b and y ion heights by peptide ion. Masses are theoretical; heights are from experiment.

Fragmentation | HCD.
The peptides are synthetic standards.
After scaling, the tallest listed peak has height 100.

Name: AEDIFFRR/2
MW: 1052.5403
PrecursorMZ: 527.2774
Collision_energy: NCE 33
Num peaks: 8
175.119 53 y1
313.182 5 y4++
316.114 19 b3
369.724 100 y5++
427.238 13 y6++
478.288 7 y3
625.357 10 y4
879.436 14 b7

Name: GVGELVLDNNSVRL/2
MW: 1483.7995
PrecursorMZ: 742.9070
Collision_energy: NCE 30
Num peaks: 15
157.097 8 b2
214.119 11 b3
288.203 9 y2
343.161 18 b4
456.245 23 b5
474.303 3 y4
555.314 11 b6
588.346 5 y5
668.398 3 b7
702.389 16 y6
817.416 50 y7
930.500 100 y8
1029.569 53 y9
1142.653 24 y10
1328.717 9 y12

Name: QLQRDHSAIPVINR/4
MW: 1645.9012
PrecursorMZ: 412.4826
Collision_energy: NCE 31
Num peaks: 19
175.119 21 y1
201.627 2 y3++
242.150 1 b2
289.162 25 y2
299.687 16 y5++
389.701 9 b6++
402.246 100 y3
433.217 30 b7++
468.736 82 b8++
501.314 25 y4
525.278 47 b9++
561.307 4 y10++
573.804 3 b10++
598.367 23 y5
623.339 2 b11++
641.337 2 b5
778.395 1 b6
936.465 4 b8
1049.549 2 b9

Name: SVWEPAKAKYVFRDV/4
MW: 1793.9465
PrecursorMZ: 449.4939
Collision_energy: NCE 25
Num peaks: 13
118.086 3 y1
187.108 14 b2
431.915 10 y11+++
536.283 6 y4
536.956 40 y13+++
563.324 2 y9++
569.979 3 y14+++
598.843 3 y10++
635.351 4 y5
647.369 100 y11++
703.877 1 b12++
711.891 8 y12++
798.414 4 y6

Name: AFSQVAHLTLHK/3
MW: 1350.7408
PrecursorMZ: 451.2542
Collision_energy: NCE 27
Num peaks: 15
147.113 5 y1
219.113 14 b2
284.172 5 y2
374.727 3 y6++
397.256 2 y3
410.245 4 y7++
459.780 10 y8++
498.303 5 y4
523.809 5 y9++
567.325 100 y10++
611.388 5 y5
640.859 15 y11++
748.446 8 y6
819.484 10 y7
918.552 7 y8

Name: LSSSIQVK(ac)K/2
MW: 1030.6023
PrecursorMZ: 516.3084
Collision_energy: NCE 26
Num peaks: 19
147.113 16 y1
201.123 42 b2
288.155 3 b3
317.218 20 y2
329.218 5 y5++
372.734 3 y6++
375.187 5 b4
416.250 7 y7++
416.287 12 y3
459.766 8 y8++
488.271 4 b5
544.345 42 y4
616.330 2 b6
657.429 25 y5
715.398 1 b7
744.461 35 y6
831.493 100 y7
885.504 5 b8
918.525 68 y8

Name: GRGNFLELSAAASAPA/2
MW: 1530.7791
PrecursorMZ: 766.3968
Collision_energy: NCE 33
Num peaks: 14
187.108 8 y2
258.145 100 y3
444.240 5 b8++
487.756 4 b9++
523.275 2 b10++
532.263 1 b5
558.793 2 b11++
645.347 5 b6
774.389 18 b7
887.473 9 b8
974.505 6 b9
1045.542 7 b10
1116.580 9 b11
1274.649 43 b13